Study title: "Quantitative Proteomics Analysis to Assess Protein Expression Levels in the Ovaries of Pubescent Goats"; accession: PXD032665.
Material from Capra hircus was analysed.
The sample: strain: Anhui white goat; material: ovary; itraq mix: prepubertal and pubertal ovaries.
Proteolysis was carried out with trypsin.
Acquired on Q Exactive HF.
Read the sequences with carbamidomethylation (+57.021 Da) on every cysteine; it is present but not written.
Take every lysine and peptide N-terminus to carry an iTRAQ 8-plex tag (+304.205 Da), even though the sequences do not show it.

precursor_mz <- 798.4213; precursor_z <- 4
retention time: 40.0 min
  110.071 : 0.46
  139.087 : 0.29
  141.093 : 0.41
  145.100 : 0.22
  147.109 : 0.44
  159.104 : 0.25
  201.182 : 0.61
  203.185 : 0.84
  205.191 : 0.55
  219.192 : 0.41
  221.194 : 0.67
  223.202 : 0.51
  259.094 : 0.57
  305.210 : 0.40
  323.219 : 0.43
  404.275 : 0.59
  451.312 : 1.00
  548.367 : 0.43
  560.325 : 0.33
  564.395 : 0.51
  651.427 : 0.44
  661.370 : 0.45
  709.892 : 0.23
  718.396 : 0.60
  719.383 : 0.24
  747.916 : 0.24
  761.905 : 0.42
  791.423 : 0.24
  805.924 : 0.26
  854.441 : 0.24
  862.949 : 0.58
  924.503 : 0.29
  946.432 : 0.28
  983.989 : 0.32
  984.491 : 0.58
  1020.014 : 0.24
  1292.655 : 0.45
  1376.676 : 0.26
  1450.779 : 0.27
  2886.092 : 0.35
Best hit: VLFRPSDTTNSSNQDALSSNTSLK (good)
Mods: only the fixed ones
Chemical formula: C121[13C]14H224N38[15N]2O48
Monoisotopic mass: 3189.6727 Da
Cleavages seen: 10 of 23
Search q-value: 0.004
Taxon: Capra hircus
Neutral mass: 3189.656 Da
Order not fixed by the main ion series: L2-D7, N13-D15, A16-T21
Identified fragments: y1 +K (451.312), y2 +L (564.395), y3 +S (651.427), y12^2+ (791.423), b1 +V (404.275), b7^2+ (560.325), b9^2+ +TT (661.370), b10^2+ +N (718.396), b11^2+ +S (761.905), b15^2+ (983.989), y11-17 (1450.779), b10-17^2+ (709.892), whole tag (305.210), b15^2+ isotope (984.491)